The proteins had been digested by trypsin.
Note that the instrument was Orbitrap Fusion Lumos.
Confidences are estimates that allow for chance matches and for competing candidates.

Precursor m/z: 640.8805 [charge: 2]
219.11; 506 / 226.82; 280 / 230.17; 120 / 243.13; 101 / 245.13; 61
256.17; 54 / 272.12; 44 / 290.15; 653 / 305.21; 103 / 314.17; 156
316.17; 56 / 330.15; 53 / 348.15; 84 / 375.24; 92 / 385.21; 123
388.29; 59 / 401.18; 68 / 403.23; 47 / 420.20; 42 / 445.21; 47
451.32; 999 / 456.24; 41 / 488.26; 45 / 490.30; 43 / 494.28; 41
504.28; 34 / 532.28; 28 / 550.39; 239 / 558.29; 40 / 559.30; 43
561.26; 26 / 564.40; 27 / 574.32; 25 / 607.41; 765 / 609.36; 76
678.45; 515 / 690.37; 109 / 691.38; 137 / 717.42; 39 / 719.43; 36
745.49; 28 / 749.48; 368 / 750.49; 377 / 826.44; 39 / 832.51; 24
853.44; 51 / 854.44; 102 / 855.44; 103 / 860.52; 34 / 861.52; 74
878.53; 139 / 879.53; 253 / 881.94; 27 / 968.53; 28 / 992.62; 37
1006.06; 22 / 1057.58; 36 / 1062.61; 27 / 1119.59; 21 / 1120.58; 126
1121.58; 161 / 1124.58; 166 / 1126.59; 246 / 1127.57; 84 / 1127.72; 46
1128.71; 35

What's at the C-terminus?
Lysine [K].

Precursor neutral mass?
With 1.00728 as the proton mass, (m/z − 1.00728) × 2 = 1279.746 Da.

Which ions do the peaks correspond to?
219.11: b2
243.13: internal LE
256.17: internal AAL
272.12: internal EAA
290.15: b3
305.21: tag ion
314.17: internal ALE
375.24: a4
385.21: internal AALE
403.23: b4
451.32: y1
504.28: a5
532.28: b5
550.39: y2
607.41: y3
678.45: y4
749.48: y5
860.52: y6-H2O
878.53: y6

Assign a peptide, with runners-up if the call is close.
1. FAALEAAGVK[TMTpro] - 0.99

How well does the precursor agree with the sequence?
By calculation the m/z is 640.8803, which means an error of +0.3 ppm.

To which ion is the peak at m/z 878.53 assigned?
The ion y6 gives the peak at m/z 878.53; it corresponds to the last 6 residues (EAAGVK), charge 1+.

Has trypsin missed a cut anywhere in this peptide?
Missed cleavages: none.